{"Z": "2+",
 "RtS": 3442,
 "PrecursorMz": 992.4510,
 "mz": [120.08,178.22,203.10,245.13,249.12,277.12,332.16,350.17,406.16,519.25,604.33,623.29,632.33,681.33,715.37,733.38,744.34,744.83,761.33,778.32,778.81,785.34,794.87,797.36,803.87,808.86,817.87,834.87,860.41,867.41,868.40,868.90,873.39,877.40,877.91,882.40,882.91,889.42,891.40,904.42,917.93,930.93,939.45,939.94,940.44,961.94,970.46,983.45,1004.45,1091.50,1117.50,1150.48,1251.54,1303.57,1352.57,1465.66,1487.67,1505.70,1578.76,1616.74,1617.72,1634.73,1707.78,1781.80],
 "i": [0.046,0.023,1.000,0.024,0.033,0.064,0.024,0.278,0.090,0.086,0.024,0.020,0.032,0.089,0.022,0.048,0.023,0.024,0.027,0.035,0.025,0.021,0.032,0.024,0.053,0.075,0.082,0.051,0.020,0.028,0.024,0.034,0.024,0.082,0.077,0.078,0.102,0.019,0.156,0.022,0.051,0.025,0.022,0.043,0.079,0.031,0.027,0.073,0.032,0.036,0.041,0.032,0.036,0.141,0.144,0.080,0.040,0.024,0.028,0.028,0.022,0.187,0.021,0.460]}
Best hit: FEELLTC[+57.0215]SHWPSFFPS (confidence 99%)
Modifications: carbamidomethylation on C7 | Formula: C94H126N20O26S | Cleavages seen: 13 of 15 | Residues the ladder does not order: F1-E2, P11-S12
Ions assigned: 203.10 (y2); 350.17 (y3); 681.33 (y6); 867.41 (y7); 1004.45 (y8); 1091.50 (y9); 1251.54 (y10); 1352.57 (y11); 1465.66 (y12); 1578.76 (y13); 1707.78 (y14); 277.12 (b2); 406.16 (b3); 519.25 (b4); 632.33 (b5); 733.38 (b6); 1117.50 (b9); 1303.57 (b10); 1487.67 (b12); 744.34 (b12²⁺); 1634.73 (b13); 817.87 (b13²⁺); 1781.80 (b14); 891.40 (b14²⁺); 939.94 (b15²⁺); 332.16 (y3-H2O); 715.37 (b6-H2O); 1616.74 (b13-H2O); 808.86 (b13-H2O²⁺); 882.40 (b14-H2O²⁺); 930.93 (b15-H2O²⁺); 249.12 (a2); 604.33 (a5); 983.45 (p-H2O²⁺); 245.13 (int(FP)); 120.08 (imm F); 744.83 (b12²⁺ 13C); 882.91 (b14-H2O²⁺ 13C); 940.44 (b15²⁺ 13C)

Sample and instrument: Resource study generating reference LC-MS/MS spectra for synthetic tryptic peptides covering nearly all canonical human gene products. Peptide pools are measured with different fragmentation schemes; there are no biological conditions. Sample conditions: run type: standard. Dissociation method: HCD. Material: synthetic peptides.